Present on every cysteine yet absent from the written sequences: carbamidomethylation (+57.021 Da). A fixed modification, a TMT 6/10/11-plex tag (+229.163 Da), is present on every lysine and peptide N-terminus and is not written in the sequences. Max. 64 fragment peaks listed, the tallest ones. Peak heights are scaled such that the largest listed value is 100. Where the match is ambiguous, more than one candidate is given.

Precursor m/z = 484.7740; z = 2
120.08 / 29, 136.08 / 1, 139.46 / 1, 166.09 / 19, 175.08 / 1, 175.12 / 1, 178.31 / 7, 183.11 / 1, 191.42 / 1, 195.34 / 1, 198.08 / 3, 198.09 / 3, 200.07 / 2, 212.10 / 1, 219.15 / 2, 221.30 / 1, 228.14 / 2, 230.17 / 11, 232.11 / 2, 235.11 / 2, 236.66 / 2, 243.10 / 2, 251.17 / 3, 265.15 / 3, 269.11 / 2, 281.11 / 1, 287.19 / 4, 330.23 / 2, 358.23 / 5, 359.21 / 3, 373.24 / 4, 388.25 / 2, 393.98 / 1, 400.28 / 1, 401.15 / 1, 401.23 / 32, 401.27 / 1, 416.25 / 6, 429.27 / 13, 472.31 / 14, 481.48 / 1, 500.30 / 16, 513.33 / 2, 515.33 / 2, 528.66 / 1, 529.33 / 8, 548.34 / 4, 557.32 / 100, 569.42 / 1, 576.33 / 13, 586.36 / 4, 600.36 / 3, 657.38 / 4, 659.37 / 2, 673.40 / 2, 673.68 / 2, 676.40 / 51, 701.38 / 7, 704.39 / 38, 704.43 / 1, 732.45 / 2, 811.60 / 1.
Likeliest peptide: GNVGFVF, probability 98%
Bonds covered: 6 of 6
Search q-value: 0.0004
From protein: Large ribosomal subunit protein uL10 (Rplp0, P14869)
Residues: 84-90
Cleavage: one end was not made by the enzyme
Order not fixed by the main ion series: none
Matched peaks:
- imm F, 120.08
- y1, 166.09
- intact tag, 230.17
- y2, 265.15
- b1, 287.19
- a2, 373.24
- b2, 401.23
- a3, 472.31
- b3, 500.30
- a4, 529.33
- b4, 557.32
- a5, 676.40
- b5, 704.39

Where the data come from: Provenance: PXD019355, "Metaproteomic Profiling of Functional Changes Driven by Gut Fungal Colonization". The sample under study is from Mus musculus. Jejunal tissue lysed by bead-beating, trypsin digested, TMT 6-plex labelled, C18 nanoLC 120 min gradient, Orbitrap Fusion Lumos with MS2 and MS3 (SPS) acquisition. Experimental condition: material: jejunal tissue. The enzyme used for digestion was trypsin. Precursors were fragmented using HCD; instrument: Orbitrap Fusion Lumos.